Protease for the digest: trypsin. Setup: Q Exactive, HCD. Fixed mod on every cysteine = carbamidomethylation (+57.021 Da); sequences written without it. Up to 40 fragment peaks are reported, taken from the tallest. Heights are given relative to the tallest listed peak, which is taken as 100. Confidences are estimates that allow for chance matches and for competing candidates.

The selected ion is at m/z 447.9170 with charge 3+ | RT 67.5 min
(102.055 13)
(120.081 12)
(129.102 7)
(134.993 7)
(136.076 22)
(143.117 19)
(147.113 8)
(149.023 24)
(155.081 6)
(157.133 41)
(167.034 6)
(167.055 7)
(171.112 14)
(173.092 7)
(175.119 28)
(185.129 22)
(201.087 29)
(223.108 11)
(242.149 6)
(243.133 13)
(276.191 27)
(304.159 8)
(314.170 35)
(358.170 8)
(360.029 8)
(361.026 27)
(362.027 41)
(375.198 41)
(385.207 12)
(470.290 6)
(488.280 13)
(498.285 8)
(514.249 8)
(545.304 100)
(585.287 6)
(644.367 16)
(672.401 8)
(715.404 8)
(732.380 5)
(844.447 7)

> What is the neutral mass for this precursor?
1340.729 Da, i.e. (m/z − 1.00728) × 3.

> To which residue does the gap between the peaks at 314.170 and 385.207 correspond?
The observed gap, 71.037, agrees with the residue mass of alanine (A), 71.037.

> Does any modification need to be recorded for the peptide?
No reportable modification.

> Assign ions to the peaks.
| m/z | ion |
|---|---|
| 175.119 | y1+ |
| 304.159 | y2+ |
| 375.198 | y3+ |
| 488.280 | y4+ |
| 545.304 | y5+ |
| 644.367 | y6+ |
| 715.404 | y7+ |
| 844.447 | y8+ |
| 185.129 | b2+ |
| 314.170 | b3+ |
| 385.207 | b4+ |
| 498.285 | b5+ |
| 358.170 | y3-NH3+ |
| 157.133 | a2+ |
| 143.117 | int(AV-CO) |
| 171.112 | int(AV) |
| 173.092 | int(EA-CO) |
| 201.087 | int(EA) |
| 242.149 | int(GLA) |
| 243.133 | int(LE) |
| 102.055 | Imm-E |

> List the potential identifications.
ALEALEAVGLAER
ID confidence: secure, 99%

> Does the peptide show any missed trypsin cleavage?
None were missed.